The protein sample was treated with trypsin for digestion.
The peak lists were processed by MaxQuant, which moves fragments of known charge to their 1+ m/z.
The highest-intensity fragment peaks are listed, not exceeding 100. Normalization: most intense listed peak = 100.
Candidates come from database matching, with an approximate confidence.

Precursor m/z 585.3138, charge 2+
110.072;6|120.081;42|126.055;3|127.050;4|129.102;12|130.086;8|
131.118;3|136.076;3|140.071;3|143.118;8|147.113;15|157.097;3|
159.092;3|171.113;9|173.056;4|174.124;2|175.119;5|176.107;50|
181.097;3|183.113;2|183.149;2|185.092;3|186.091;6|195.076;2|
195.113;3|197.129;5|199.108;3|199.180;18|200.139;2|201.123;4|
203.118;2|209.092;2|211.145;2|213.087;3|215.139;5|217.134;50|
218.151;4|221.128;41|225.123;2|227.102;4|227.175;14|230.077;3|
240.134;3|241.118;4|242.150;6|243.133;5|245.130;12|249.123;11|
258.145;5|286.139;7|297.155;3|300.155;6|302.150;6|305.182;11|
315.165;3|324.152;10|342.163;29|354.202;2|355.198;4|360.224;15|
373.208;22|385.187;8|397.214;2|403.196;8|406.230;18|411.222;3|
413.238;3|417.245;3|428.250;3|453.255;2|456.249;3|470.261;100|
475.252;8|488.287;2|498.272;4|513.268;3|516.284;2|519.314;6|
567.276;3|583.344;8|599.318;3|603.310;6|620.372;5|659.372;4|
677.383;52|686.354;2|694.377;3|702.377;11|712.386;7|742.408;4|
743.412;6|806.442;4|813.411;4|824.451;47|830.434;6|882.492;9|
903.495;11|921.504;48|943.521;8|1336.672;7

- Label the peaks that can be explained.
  [(147.113, "y1 +K"), (218.151, "y2 +A"), (305.182, "y3 +S"), (406.230, "y4 +T"), (519.314, "y5 +I"), (677.383, "y7 +GT"), (824.451, "y8 +F"), (921.504, "y9 +P"), (249.123, "b2 +FT"), (129.102, "y1-H2O"), (130.086, "y1-NH3"), (200.139, "y2-H2O"), (201.123, "y2-NH3"), (659.372, "y7-H2O"), (806.442, "y8-H2O"), (903.495, "y9-H2O"), (221.128, "a2"), (302.150, "internal PFG"), (373.208, "internal GTIT"), (403.196, "internal TPFG"), (516.284, "internal PFGTI"), (120.081, "F immonium")]

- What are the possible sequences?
  - FTPFGTITSAK: 0.99

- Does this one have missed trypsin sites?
  Zero missed sites.

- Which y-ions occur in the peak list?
  y1, y2, y3, y4, y5, y7, y8 and y9.

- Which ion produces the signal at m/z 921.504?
  That peak, m/z 921.504, is y9: the last 9 residues (PFGTITSAK), charge 1+.